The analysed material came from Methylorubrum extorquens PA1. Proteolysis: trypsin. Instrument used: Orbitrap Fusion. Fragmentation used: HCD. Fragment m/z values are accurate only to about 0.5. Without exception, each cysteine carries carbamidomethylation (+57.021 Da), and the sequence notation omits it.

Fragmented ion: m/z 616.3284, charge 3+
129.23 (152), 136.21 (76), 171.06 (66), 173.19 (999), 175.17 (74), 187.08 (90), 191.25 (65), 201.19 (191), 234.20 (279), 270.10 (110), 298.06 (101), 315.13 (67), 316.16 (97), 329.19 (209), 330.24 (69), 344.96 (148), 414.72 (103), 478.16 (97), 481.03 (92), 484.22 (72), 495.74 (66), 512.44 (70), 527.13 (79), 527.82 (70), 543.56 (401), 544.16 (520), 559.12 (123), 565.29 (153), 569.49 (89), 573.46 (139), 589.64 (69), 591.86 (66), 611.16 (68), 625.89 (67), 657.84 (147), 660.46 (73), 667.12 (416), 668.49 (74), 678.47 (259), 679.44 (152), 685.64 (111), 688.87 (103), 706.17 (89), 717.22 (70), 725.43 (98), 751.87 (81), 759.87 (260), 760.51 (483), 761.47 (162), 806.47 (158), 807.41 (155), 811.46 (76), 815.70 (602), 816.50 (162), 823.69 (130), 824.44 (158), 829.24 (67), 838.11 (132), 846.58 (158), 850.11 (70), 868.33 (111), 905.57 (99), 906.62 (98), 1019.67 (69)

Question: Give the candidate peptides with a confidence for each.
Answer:
1. SIQWGEQIVKPAFESK (confidence 0.99)

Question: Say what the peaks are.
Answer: y1-18 = 129.23, a2 = 173.19, b2 = 201.19, y2 = 234.20, b3 = 329.19, b9-18^2 = 512.44, y12^2 = 667.12, y6 = 678.47, y13^2 = 759.87, y7 = 806.47, b7-18 = 811.46, y8 = 905.57

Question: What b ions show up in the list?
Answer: b2 and b3.

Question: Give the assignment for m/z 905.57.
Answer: m/z 905.57 corresponds to y8, i.e. the last 8 residues (VKPAFESK), charge 1+.